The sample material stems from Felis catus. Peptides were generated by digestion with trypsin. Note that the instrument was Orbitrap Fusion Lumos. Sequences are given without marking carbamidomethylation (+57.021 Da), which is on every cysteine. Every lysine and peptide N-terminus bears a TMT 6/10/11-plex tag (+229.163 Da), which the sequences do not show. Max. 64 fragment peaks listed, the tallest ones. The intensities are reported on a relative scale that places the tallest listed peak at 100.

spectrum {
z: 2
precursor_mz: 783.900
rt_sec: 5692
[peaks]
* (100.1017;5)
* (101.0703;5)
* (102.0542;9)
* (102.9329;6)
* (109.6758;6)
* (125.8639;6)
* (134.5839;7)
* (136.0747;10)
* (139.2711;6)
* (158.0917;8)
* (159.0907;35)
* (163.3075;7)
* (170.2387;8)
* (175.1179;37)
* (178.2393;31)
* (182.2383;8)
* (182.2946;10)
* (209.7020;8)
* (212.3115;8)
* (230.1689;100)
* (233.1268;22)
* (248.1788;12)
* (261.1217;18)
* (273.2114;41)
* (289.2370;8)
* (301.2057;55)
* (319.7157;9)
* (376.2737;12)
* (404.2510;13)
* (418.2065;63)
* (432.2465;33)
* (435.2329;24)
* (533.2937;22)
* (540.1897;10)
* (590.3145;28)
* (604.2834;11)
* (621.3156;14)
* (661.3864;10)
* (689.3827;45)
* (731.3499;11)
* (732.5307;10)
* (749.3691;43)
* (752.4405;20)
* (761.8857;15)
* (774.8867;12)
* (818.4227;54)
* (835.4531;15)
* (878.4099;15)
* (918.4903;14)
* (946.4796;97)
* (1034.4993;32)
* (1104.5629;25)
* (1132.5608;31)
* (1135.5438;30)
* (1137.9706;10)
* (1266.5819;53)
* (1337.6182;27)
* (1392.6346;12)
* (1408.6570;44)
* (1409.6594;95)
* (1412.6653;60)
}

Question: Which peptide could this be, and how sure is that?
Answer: AMTGVEQWPYR
Match probability: 0.99

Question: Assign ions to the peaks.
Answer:
m/z 101.07: Q immonium
m/z 102.05: E immonium
m/z 136.07: Y immonium
m/z 158.09: y1-NH3
m/z 159.09: W immonium
m/z 175.12: y1
m/z 230.17: tag ion
m/z 233.13: internal-PY-CO
m/z 261.12: internal-PY
m/z 273.21: a1
m/z 301.21: b1
m/z 404.25: a2
m/z 418.21: y3-NH3
m/z 432.25: b2
m/z 435.23: y3
m/z 533.29: b3
m/z 590.31: b4
m/z 604.28: y4-NH3
m/z 621.32: y4
m/z 661.39: a5
m/z 689.38: b5
m/z 749.37: y5
m/z 774.89: parent-H2O^2
m/z 818.42: b6
m/z 878.41: y6
m/z 918.49: a7
m/z 946.48: b7
m/z 1034.50: y8
m/z 1104.56: a8
m/z 1132.56: b8
m/z 1135.54: y9
m/z 1266.58: y10

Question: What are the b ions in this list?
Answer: b1, b2, b3, b4, b5, b6, b7 and b8.

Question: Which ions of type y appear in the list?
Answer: y1, y3, y4, y5, y6, y8, y9 and y10.

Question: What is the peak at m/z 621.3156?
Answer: The peak at m/z 621.3156 is y4: the last 4 residues (WPYR), charge 1+.